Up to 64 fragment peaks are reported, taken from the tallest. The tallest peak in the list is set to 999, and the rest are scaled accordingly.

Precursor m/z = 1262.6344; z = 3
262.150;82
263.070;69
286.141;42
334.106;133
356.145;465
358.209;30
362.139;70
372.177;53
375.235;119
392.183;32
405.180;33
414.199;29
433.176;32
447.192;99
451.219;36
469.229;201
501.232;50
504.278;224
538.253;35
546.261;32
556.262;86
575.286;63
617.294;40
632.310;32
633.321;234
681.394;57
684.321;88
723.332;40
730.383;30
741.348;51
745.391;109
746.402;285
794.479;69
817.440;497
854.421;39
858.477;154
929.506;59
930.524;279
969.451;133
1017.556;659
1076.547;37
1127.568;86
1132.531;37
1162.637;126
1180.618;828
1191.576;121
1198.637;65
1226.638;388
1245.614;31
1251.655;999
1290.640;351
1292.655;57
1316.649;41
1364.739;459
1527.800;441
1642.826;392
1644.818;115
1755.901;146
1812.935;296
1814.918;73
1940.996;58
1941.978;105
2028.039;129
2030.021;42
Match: KM(+15.99)GELGLLAM(+15.99)DVPEELSGAGLDYLAYSIALEEISR, firm, 99%
Modifications: oxidation on M2 and oxidation on M10
Molecular formula: C166H269N39O57S2
Theoretical neutral mass: 3784.8791 Da
Mass error: +0.6 ppm
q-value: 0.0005
From protein: Short-chain specific acyl-CoA dehydrogenase, mitochondrial (Acads, Q07417)
Location: 73-107
Neutral mass: 3784.881 Da
Residues the ladder does not order: K1-L5, P13-L16, G18-A19, S34-R35
Peak annotations: 262.150 [y2], 375.235 [y3], 504.278 [y4], 633.321 [y5], 746.402 [y6], 817.440 [y7], 930.524 [y8], 1017.556 [y9], 1180.618 [y10], 1251.655 [y11], 1364.739 [y12], 1527.800 [y13], 1642.826 [y14], 1755.901 [y15], 1812.935 [y16], 1940.996 [y18], 2028.039 [y19], 575.286 [b5], 632.310 [b6], 745.391 [b7], 858.477 [b8], 929.506 [b9], 1076.547 [b10], 1191.576 [b11], 1290.640 [b12], 358.209 [y3-NH3], 681.394 [b7-CH4SO], 794.479 [b8-CH4SO], 1127.568 [b11-CH4SO], 1226.638 [b12-CH4SO], 263.070 [internal M(+15.99)D], 286.141 [internal GLD], 334.106 [internal M(+15.99)GE], 356.145 [internal PEE], 362.139 [internal M(+15.99)DV], 372.177 [internal EEL], 392.183 [internal LDY], 433.176 [internal AM(+15.99)DV], 447.192 [internal M(+15.99)GEL], 469.229 [internal PEEL], 556.262 [internal PEELS]

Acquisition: Biological source: Mus musculus. Conditions of this sample: material: heart mitochondria; extract: digitonin, BN-PAGE gel slices. Protein cleavage by trypsin. MS instrument: Q Exactive. The software merged each recognised isotope cluster into one peak at charge 1.